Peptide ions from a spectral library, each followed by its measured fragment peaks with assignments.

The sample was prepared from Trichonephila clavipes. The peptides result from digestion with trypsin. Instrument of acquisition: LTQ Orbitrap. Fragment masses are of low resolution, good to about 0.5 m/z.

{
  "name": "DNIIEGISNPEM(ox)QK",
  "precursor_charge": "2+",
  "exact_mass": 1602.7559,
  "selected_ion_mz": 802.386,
  "MZ": [230.05,275.22,314.90,341.12,342.96,422.35,455.70,456.31,472.08,522.13,525.95,567.29,568.32,584.63,585.34,612.46,623.27,624.36,625.28,630.22,631.37,640.21,642.29,648.39,687.72,692.54,720.02,727.28,728.55,737.08,738.29,745.22,755.32,762.30,763.03,770.52,779.59,783.51,784.30,785.07,793.45,824.17,825.15,831.40,842.32,849.30,892.74,910.44,921.28,937.73,938.37,956.30,962.44,1001.50,1019.37,1130.56,1147.89,1148.51,1182.40,1243.92,1261.53,1311.38,1329.53,1457.58],
  "rel": [1.4,1.6,1.5,1.2,7.7,5.5,2.4,6.9,1.7,1.4,1.4,1.5,2.8,2.6,10.6,2.0,1.7,2.4,4.4,2.0,5.2,1.5,5.3,88.1,3.1,1.1,2.7,4.8,2.4,4.1,34.0,2.5,49.1,49.9,2.1,3.1,1.4,3.1,2.7,8.9,4.3,4.8,10.1,5.2,24.2,100.0,1.2,2.6,4.5,7.2,28.6,29.4,8.1,1.7,47.5,4.6,3.6,29.6,8.6,1.2,14.6,2.7,10.0,7.3],
  "ann": ["b2","","","","b3","y3","","b4","","","","","b5-NH3","","b5","","","b6-H2O","b6-NH3","y5-H2O","","","b6","y5","y12++","","","a7","","","b7-NH3","y6-NH3","b7","y6","","","","","","","precursor-H2O++","","b8-NH3","y7-H2O","b8","y7","","","","","b9-H2O","b9","y8","","y9","y10-H2O","","y10","b11","","y11","b12-H2O","b12","b13"]
}
Estimated probability: 0.99

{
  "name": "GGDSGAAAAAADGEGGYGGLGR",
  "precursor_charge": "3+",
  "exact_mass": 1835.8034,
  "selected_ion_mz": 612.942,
  "MZ": [232.24,302.20,345.44,354.96,356.10,357.13,368.78,387.16,402.31,415.20,459.40,461.68,498.30,516.21,519.33,530.24,542.41,545.77,551.11,554.71,569.09,581.26,586.55,587.33,590.25,590.98,594.15,595.23,599.36,601.02,603.10,604.02,622.28,625.93,640.28,652.40,654.23,658.21,661.40,675.83,679.44,680.74,689.79,695.29,696.72,709.51,711.40,718.16,729.23,736.41,746.68,761.00,794.32,800.28,803.15,810.37,831.70,915.32,923.38,1038.50,1101.23,1158.38,1197.27,1215.35],
  "rel": [16.5,12.6,7.8,6.3,6.1,9.4,11.0,8.9,29.5,10.2,100.0,7.7,10.6,11.0,11.7,12.8,10.7,6.1,12.4,23.1,10.7,15.7,5.7,25.0,65.6,13.3,6.7,20.9,14.7,14.2,10.2,23.4,10.5,17.2,16.6,7.2,8.0,45.7,25.5,8.8,15.2,17.3,80.6,13.5,13.0,6.5,7.5,35.9,13.2,33.7,18.9,8.5,10.9,12.7,40.4,43.7,7.0,7.9,13.9,69.1,14.9,18.1,8.1,16.0],
  "ann": ["y2","","y3","","","","y8++","","y4","","y5","y10++","b7-H2O","b7","y11++","","b14-H2O++","y12-H2O++","","y12++","","","","b8","y13++","","","","b16-H2O++","","","","y6","y14++","b9-H2O","y15-H2O++","","b9","y15++ or y7-H2O","","y7","","b17++","","","b18-H2O++","b10-H2O","b18++","b10","y8","","y18++","","b11","b20++","","b21++","b12","","","","b15","","b16"]
}
Estimated probability: 0.99

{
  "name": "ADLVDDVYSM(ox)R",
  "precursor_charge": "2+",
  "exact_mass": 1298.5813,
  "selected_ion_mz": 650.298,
  "MZ": [300.11,322.20,328.21,345.30,353.26,371.12,381.21,398.55,399.19,409.21,496.19,500.92,514.09,548.31,554.42,557.23,558.04,572.28,573.25,611.20,613.50,618.30,619.70,629.32,632.20,640.41,641.39,642.25,671.27,682.11,700.20,710.16,720.72,728.18,737.76,786.33,828.48,837.50,863.27,873.16,883.32,891.29,901.40,902.35,978.31,1000.31,1107.31,1113.63,1125.01,1125.63],
  "rel": [7.2,3.6,1.3,3.8,5.3,5.7,3.5,1.7,13.1,32.0,1.3,1.3,8.2,1.2,1.0,15.9,1.5,56.4,1.1,3.4,3.5,6.3,2.0,6.9,6.0,1.8,15.1,1.1,12.2,1.3,2.0,8.7,1.6,26.0,1.2,25.3,1.3,1.3,1.0,5.4,2.5,21.4,100.0,1.5,3.1,25.6,1.9,1.5,2.4,2.4],
  "ann": ["b3","y2","","","","a4","b4-H2O","","b4","y3","","","b5","","","y9++","","y4","y4 13C","b6-H2O","","","","b6","","","precursor-H2O++","","y5","","","b7-H2O","","b7","","y6","","","","","y7-H2O","b8","y7","y7 13C","b9","y8","","","","b10"]
}
Estimated probability: 0.99